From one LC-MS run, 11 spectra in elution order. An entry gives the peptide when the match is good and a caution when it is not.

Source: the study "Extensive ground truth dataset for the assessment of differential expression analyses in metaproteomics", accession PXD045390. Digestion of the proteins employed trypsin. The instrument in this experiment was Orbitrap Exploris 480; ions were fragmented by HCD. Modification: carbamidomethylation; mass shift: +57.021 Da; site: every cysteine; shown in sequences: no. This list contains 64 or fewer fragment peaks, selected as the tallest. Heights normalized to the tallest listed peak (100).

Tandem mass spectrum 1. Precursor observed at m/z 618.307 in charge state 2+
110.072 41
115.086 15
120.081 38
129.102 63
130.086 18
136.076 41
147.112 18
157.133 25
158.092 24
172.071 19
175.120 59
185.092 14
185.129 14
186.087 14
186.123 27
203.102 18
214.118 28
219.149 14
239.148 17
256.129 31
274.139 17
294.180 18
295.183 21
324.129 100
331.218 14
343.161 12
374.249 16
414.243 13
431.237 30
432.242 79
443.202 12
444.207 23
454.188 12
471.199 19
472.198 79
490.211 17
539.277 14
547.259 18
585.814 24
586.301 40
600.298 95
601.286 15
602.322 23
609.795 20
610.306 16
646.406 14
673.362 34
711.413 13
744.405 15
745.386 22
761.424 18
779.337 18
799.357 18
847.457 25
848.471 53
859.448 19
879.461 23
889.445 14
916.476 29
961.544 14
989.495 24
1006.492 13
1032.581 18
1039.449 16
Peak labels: 175.120 y1, 414.243 y4, 602.322 y6, 673.362 y7, 744.405 y8, 172.071 b2, 490.211 b5, 158.092 y1-NH3, 472.198 b5-H2O, 120.081 Imm-F
Call: GNFGNAASTPAAR picked at isotope +2 - firm
Formula: C51H80N18O18
Monoisotopic mass: 1232.5898 Da
Share of listed intensity explained: 19%
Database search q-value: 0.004

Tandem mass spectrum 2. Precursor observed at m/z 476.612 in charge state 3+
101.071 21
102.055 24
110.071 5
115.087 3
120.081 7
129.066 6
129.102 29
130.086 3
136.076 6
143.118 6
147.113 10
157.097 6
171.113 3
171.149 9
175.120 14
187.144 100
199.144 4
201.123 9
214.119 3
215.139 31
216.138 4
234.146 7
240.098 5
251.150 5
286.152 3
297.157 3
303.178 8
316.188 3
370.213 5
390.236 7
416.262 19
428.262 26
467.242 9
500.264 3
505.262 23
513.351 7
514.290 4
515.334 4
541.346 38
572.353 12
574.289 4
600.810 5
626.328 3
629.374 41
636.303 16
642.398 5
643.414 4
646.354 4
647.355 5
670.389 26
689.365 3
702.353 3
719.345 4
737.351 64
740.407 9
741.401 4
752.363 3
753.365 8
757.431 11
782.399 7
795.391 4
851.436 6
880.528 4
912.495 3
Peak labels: 175.120 y1, 303.178 y2, 416.262 y3, 515.334 y4, 572.353 y5, 629.374 y6, 757.431 y7, 428.262 b4, 541.346 b5, 670.389 b6, 912.495 b9, 286.152 y2-NH3, 740.407 y7-NH3, 120.081 b2-NH3++, 513.351 a5, 642.398 a6, 214.119 internal-GGV, 101.071 Imm-Q, 102.055 Imm-E
Call: RVTALEQGGVIQR picked at isotope +1 - firm
Formula: C60H107N21O19
Monoisotopic mass: 1425.8052 Da
Share of listed intensity explained: 38%
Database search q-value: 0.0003

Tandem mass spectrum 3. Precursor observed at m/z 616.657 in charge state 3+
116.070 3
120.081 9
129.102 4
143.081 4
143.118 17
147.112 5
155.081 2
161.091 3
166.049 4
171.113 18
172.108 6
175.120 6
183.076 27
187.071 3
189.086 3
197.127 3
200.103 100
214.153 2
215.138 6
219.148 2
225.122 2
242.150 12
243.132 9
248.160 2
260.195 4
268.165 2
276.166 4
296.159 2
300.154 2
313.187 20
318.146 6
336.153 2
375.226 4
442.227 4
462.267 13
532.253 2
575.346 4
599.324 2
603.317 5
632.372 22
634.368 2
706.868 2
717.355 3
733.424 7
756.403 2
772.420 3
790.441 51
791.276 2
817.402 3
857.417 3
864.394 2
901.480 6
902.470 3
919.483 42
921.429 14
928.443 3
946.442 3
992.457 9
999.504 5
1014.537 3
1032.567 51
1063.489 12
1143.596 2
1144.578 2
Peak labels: 147.112 y1, 248.160 y2, 999.504 y9, 706.868 y13++, 756.403 y14++, 189.086 b2, 336.153 b3, 919.483 b9, 129.102 y1-H2O, 116.070 y2-NH3++, 318.146 b3-H2O, 901.480 b9-H2O, 1143.596 b11-H2O, 1144.578 b11-NH3, 161.091 a2, 120.081 Imm-F
Call: STFVGIDKAEITHAETK picked at isotope +1 - fair

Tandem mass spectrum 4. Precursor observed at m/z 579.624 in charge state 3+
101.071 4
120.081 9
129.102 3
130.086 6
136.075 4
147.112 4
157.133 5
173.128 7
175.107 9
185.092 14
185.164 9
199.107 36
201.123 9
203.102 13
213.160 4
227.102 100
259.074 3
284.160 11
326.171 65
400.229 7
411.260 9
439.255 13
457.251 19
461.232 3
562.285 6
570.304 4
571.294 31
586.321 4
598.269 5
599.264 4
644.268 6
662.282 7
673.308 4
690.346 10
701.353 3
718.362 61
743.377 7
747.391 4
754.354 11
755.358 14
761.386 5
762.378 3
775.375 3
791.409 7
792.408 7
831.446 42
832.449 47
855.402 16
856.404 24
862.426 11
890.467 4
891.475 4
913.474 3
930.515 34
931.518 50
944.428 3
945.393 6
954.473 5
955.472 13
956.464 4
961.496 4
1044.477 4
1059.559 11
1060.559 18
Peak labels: 147.112 y1, 461.232 y5, 562.285 y6, 690.346 y7, 761.386 y8, 862.426 y9, 961.496 y10, 662.282 b6, 775.375 b7, 129.102 y1-H2O, 130.086 y1-NH3, 673.308 y7-NH3, 743.377 y8-H2O, 259.074 b2-H2O, 326.171 b3-CH4SO, 644.268 b6-H2O, 101.071 Imm-Q
Call: EM[Oxidation]LGNTLVTAQTGEAGK picked at isotope +1 - good
Formula: C71H122N20O28S
Monoisotopic mass: 1734.8458 Da
Share of listed intensity explained: 17%
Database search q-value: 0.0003

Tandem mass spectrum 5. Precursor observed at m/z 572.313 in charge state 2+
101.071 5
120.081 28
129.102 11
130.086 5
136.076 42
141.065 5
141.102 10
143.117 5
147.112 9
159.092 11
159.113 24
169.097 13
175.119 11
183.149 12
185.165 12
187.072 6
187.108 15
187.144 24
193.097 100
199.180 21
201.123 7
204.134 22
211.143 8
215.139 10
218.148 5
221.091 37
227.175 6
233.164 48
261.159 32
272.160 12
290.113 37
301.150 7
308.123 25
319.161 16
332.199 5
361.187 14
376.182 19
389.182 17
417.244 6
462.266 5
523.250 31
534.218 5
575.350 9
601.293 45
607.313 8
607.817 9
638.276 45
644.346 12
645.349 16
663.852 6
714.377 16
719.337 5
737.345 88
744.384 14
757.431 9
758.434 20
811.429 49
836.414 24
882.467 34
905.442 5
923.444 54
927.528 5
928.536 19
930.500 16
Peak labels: 175.119 y1, 601.293 y5, 301.150 y5++, 714.377 y6, 811.429 y7, 882.467 y8, 261.159 b2, 332.199 b3, 233.164 a2, 120.081 Imm-F
Call: FIAPIPAEER picked at isotope +1 - firm
Formula: C53H83N13O15
Monoisotopic mass: 1141.6132 Da
Share of listed intensity explained: 22%
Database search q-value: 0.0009

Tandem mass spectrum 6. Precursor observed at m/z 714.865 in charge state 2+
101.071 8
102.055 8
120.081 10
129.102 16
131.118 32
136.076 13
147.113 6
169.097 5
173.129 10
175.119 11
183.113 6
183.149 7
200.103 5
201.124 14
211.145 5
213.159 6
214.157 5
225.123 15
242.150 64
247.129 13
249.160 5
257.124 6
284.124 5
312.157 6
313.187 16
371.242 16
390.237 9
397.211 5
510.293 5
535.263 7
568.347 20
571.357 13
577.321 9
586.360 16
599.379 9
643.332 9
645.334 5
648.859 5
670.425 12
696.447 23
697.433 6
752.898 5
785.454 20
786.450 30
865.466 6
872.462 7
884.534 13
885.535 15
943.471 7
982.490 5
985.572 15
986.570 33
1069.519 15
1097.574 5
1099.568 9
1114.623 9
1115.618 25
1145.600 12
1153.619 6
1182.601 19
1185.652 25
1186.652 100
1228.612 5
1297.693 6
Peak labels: 247.129 y2, 643.332 y6, 1099.568 y11, 1228.612 y12, 201.124 b2, 1069.519 b11, 535.263 b11++, 1182.601 b12, 183.113 b2-H2O, 312.157 b3-H2O, 173.129 a2, 102.055 Imm-E
Call: LSEN[Deamidated]GGKVPADLLD - fair

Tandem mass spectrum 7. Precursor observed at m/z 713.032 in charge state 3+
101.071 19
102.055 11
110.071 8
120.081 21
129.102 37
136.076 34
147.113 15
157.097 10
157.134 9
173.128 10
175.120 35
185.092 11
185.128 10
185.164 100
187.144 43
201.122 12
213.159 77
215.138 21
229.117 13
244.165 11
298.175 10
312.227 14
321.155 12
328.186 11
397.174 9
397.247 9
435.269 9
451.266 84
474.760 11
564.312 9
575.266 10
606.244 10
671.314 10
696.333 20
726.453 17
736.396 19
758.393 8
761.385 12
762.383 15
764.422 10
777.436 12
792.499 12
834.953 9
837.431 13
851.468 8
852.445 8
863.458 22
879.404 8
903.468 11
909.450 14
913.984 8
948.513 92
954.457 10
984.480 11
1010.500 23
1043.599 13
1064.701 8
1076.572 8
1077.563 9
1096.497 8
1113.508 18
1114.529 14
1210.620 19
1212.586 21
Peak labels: 175.120 y1, 435.269 y3, 564.312 y4, 764.422 y6, 851.468 y7, 948.513 y8, 474.760 y8++, 1076.572 y9, 213.159 b2, 758.393 b7, 185.164 a2, 101.071 Imm-Q, 102.055 Imm-E, 120.081 Imm-F
Call: LVCTGNLNSTQPSTVEFLR picked at isotope +1 - firm
Formula: C91H150N26O31S
Monoisotopic mass: 2135.0681 Da
Share of listed intensity explained: 35%
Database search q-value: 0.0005

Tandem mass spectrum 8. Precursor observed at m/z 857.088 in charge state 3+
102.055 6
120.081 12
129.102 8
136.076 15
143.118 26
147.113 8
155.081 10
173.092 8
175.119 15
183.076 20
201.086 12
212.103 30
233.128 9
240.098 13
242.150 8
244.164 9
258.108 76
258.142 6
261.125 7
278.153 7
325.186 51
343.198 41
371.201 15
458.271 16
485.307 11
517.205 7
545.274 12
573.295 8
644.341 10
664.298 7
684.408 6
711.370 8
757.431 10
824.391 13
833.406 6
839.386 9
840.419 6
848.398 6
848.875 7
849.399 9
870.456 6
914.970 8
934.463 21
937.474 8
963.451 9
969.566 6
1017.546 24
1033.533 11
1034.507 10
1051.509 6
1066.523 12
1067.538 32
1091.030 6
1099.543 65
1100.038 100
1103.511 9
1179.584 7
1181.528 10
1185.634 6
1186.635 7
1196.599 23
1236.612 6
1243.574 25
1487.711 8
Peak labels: 175.119 y1, 545.274 y4, 644.341 y5, 757.431 y6, 1017.546 y8, 1487.711 y12, 1099.543 y20++, 201.086 b2, 258.108 b3, 849.399 y15-NH3++, 1067.538 y20-CH4SO++, 1091.030 y20-NH3++, 183.076 b2-H2O, 240.098 b3-H2O, 102.055 a1, 173.092 a2, 242.150 internal-AGI, 325.186 internal-GIPG, 136.076 Imm-Y, 1100.038 y20++ 13C
Call: EAGIPGTDLAGVHDAM[Oxidation]PYLVQQNR picked at isotope +1 - good
Formula: C110H174N32O37S
Monoisotopic mass: 2567.2438 Da
Share of listed intensity explained: 51%
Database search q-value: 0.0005

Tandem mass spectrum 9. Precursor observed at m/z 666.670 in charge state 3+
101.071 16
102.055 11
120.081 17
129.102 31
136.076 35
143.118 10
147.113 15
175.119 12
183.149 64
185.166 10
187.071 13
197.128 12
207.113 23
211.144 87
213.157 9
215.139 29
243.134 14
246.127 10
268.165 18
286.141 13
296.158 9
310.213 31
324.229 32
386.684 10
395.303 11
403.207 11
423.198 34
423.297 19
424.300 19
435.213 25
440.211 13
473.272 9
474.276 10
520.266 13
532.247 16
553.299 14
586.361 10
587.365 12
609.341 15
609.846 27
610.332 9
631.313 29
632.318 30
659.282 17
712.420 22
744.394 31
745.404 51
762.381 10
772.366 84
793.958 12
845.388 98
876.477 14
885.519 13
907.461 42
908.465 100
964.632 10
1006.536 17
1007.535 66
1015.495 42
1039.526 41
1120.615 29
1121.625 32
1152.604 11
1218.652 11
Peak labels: 147.113 y1, 845.388 y7, 423.198 y7++, 1015.495 y9, 659.282 b5, 772.366 b6, 386.684 b6++, 435.213 b7++, 1039.526 b9, 520.266 b9++, 1152.604 b10, 129.102 y1-H2O, 268.165 internal-PIG, 324.229 internal-LPI, 102.055 Imm-E
Call: M[Oxidation]ERPELPIGLPDDIEEK picked at isotope +1 - good
Formula: C86H141N21O31S
Monoisotopic mass: 1995.9823 Da
Share of listed intensity explained: 30%
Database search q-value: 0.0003

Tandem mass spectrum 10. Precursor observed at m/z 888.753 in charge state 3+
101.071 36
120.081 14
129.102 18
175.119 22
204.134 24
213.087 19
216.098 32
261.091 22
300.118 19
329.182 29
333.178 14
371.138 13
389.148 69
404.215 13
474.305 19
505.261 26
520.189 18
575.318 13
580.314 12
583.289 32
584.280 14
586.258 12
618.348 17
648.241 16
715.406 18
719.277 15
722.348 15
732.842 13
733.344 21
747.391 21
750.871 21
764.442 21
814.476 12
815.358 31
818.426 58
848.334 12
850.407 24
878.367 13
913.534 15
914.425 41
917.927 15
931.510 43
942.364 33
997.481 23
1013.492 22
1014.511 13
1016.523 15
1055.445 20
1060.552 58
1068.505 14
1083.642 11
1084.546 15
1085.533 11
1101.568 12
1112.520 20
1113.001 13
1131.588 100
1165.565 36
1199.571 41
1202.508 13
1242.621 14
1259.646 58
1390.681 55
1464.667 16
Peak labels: 175.119 y1, 575.318 y5, 722.348 y6, 850.407 y7, 997.481 y8, 1068.505 y9, 1165.565 y10, 583.289 y10++, 1464.667 y13, 732.842 y13++, 586.258 b5, 815.358 b7, 914.425 b8, 1013.492 b9, 1084.546 b10, 1199.571 b11, 1101.568 y10-CH4SO, 300.118 internal-PDS, 329.182 internal-TQV, 101.071 Imm-Q, 120.081 Imm-F, 733.344 y13++ 13C
Call: DHYGITQVVADPDSPAFQM[Oxidation]AETVR picked at isotope +1 - firm
Formula: C115H175N31O40S
Monoisotopic mass: 2662.2333 Da
Share of listed intensity explained: 32%
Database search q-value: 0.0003

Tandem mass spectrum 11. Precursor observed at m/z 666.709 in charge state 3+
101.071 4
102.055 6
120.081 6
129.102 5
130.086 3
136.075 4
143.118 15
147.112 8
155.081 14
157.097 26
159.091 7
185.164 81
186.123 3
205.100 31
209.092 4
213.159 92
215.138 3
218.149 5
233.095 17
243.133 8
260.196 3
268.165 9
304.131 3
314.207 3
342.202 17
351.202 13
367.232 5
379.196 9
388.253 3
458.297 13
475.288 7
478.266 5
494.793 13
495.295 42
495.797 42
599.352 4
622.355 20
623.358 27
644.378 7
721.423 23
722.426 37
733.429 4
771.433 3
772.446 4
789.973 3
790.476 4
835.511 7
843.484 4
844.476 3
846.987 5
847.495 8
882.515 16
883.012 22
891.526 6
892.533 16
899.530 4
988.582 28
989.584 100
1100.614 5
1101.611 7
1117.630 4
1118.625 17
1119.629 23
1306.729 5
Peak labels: 147.112 y1, 260.196 y2, 458.297 y4, 644.378 y5, 899.530 y8, 733.429 y13++, 789.973 y14++, 846.987 y15++, 882.515 y16++, 233.095 b2, 304.131 b3, 129.102 y1-H2O, 130.086 y1-NH3, 205.100 a2, 102.055 Imm-E, 159.091 Imm-W, 790.476 y14++ 13C, 847.495 y15++ 13C, 883.012 y16++ 13C
Call: TMANIERPAIAAIWPTLK picked at isotope +2 - good
Formula: C91H150N24O24S
Monoisotopic mass: 1995.0976 Da
Share of listed intensity explained: 18%
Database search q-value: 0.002